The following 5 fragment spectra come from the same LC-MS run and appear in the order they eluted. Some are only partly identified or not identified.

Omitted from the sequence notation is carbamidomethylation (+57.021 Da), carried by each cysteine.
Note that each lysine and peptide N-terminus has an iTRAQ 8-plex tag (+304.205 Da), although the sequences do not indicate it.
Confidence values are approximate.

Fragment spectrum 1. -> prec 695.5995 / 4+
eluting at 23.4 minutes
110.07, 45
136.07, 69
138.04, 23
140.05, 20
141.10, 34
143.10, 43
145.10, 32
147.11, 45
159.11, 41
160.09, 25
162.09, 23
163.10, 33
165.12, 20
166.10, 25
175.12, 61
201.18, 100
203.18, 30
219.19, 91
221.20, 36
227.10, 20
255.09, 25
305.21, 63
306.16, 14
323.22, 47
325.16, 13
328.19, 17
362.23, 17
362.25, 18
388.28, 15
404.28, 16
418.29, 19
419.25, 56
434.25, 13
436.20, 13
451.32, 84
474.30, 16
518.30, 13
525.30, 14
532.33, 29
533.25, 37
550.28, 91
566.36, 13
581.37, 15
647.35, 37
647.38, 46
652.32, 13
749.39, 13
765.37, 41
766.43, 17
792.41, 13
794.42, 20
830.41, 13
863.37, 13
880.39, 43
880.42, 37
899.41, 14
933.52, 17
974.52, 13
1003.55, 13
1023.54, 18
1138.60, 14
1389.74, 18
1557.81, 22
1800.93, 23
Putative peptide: no reliable match
Observed mass: 2778.369 Da

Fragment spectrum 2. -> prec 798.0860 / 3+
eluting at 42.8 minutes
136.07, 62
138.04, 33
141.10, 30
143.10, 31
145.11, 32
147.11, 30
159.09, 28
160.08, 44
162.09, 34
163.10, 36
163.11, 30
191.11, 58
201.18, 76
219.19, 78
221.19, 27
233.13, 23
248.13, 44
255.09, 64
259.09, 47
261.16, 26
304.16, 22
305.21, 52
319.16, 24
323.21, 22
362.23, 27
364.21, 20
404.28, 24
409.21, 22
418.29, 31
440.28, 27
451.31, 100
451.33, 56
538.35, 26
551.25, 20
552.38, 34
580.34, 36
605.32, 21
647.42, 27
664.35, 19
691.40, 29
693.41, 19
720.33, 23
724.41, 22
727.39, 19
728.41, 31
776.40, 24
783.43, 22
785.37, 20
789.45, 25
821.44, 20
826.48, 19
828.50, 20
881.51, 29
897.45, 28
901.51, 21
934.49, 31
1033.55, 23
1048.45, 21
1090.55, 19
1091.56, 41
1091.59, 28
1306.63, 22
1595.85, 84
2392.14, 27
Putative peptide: unassigned
Observed mass: 2391.236 Da

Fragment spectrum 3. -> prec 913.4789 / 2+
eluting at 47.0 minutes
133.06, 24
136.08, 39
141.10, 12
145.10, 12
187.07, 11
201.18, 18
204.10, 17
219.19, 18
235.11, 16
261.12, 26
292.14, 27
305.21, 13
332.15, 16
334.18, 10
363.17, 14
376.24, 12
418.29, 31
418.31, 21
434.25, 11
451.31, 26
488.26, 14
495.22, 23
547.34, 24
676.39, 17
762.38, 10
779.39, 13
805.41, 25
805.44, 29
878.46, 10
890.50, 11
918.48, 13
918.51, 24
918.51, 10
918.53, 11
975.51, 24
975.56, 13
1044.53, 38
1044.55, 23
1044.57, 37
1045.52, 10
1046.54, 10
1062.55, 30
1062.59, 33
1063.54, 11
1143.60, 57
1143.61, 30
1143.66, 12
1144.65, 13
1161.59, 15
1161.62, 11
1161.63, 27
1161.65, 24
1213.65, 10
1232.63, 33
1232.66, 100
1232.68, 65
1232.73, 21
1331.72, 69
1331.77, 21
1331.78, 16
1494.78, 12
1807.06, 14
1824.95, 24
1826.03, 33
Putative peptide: none found
Observed mass: 1824.943 Da

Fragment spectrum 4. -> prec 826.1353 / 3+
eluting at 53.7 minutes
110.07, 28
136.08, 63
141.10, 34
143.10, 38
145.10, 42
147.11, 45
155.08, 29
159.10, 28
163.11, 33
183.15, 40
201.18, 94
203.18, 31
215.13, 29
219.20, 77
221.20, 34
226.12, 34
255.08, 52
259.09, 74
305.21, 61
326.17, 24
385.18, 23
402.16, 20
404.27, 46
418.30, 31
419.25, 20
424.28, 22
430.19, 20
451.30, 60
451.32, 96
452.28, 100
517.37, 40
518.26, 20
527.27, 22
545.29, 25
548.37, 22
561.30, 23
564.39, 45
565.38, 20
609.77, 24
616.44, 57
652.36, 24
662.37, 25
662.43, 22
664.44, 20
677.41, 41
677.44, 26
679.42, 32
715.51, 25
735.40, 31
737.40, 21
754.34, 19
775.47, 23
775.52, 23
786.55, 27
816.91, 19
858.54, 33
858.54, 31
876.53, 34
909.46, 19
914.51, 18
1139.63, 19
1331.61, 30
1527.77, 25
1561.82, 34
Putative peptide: FPIITFVDTPGAYADLK
Reliability: 30%
Runners-up: nothing close
Observed mass: 2475.384 Da
Assignments: [(136.08, "imm Y"), (305.21, "intact tag"), (424.28, "a1+"), (451.32, "y1+"), (452.28, "b1+"), (561.30, "y8-NH3++"), (564.39, "y2+"), (662.43, "b3+"), (679.42, "y3+"), (858.54, "b5-H2O+"), (876.53, "b5+")]

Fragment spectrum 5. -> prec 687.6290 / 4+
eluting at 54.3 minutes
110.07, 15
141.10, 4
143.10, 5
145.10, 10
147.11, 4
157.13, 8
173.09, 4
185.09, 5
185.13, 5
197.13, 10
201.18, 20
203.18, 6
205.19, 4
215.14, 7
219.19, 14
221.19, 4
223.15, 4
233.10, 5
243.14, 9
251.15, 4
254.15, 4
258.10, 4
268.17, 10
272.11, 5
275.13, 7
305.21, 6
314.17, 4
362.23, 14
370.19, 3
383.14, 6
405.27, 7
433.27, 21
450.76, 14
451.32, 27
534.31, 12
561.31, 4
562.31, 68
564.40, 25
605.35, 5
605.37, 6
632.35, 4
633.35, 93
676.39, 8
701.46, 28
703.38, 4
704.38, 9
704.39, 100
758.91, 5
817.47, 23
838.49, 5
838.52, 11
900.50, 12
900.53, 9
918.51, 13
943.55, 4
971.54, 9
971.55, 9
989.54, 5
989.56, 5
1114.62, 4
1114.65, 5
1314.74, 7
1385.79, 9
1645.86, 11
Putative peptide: GLMPSQATFVAVIDMCASLK
Reliability: 75%
Runners-up: nothing close
Observed mass: 2746.487 Da
Assignments: [(362.23, "b1+"), (451.32, "y1+"), (564.40, "y2+"), (900.50, "b6-H2O+"), (918.51, "b6+"), (971.54, "b7-H2O+"), (989.54, "b7+")]

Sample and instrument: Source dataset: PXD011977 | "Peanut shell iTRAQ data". Sample: Arachis hypogaea. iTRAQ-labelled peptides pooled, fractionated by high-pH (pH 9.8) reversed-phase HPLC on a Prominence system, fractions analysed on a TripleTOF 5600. The sample: run type: fraction series; material: shell; extract: high-pH reversed-phase peptide fraction; itraq channels: mixed treatment conditions. Digestion protease: trypsin. The experiment used TripleTOF 5600 as its mass spectrometer.